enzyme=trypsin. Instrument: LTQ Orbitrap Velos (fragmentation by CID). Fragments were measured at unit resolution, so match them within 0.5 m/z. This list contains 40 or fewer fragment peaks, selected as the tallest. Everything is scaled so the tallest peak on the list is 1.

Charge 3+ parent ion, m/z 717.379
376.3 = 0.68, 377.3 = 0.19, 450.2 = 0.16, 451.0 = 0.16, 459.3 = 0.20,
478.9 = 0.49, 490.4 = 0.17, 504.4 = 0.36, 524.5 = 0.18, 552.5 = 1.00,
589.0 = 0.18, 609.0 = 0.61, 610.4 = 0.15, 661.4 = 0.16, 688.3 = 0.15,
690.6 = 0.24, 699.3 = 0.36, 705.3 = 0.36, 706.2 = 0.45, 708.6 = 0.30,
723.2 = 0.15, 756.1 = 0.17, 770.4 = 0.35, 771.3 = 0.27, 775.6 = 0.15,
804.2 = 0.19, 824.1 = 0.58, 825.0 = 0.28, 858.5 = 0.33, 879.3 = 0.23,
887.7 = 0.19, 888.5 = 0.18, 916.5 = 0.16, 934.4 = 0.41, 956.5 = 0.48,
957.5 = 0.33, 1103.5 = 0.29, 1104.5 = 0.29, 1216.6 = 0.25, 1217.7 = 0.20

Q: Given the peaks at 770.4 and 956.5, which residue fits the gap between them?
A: Between the peaks lies a gap of 186.1, matching tryptophan (W), for which the residue mass is 186.1.

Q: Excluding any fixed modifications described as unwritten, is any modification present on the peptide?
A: Yes, specifically a TMT 6/10/11-plex tag on the N-terminus, N-ethylmaleimide on C9 and a TMT 6/10/11-plex tag on K13.

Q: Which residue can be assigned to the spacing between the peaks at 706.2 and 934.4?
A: Observed 228.2, residue mass 228.1, matched to cysteine (C) with N-ethylmaleimide.

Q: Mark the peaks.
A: {"376.3": "y1", "377.3": "y1 isotope", "478.9": "b6(2+)", "504.4": "y2", "524.5": "y6(2+)", "552.5": "b7(2+)", "609.0": "b8(2+)", "688.3": "y4-18", "706.2": "y4", "723.2": "b9(2+)", "770.4": "b5", "804.2": "y10(2+)", "824.1": "b11(2+)", "916.5": "y5-18", "934.4": "y5", "956.5": "b6", "957.5": "b6 isotope", "1103.5": "b7", "1216.6": "b8", "1217.7": "b8 isotope"}

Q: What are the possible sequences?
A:
  (tmt)-QGQNLWFLC(nem)DSQK(tmt) - almost certain

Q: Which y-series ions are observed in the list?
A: y1, y2, y4, y5, y6 and y10.

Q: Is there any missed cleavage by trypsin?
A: Count: 0.